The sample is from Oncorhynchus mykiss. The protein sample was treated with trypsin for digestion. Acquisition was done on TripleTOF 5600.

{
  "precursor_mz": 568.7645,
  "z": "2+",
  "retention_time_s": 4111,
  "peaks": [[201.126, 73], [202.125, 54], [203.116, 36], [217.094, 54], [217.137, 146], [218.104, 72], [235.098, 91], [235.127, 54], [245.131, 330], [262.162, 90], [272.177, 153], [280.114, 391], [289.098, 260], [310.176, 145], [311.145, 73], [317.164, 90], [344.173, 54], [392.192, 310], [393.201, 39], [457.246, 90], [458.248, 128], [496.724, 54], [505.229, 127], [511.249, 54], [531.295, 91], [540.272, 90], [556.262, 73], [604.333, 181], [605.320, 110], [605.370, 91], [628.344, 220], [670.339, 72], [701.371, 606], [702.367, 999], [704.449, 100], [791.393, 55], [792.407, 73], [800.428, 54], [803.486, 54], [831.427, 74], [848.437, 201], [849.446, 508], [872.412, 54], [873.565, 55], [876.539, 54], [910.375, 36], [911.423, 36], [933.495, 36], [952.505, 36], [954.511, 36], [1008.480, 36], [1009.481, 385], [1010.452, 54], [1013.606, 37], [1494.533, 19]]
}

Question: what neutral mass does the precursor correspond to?
(m/z − 1.00728) × 2 = 1135.514 Da.

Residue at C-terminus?
K, that is, lysine.

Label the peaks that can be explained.
310.18 -> y2; 457.25 -> y3; 701.37 -> y5; 848.44 -> y6; 1008.48 -> y7; 289.10 -> b3

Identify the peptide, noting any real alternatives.
GAC[+57.0215]FPFFYK
Probability correct: 99%

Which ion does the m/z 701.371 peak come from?
The m/z 701.371 peak is y5, meaning the last 5 residues (PFFYK), charge 1+.

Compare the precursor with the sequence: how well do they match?
The theoretical value, m/z 568.7653, yields a relative error of -1.4 ppm.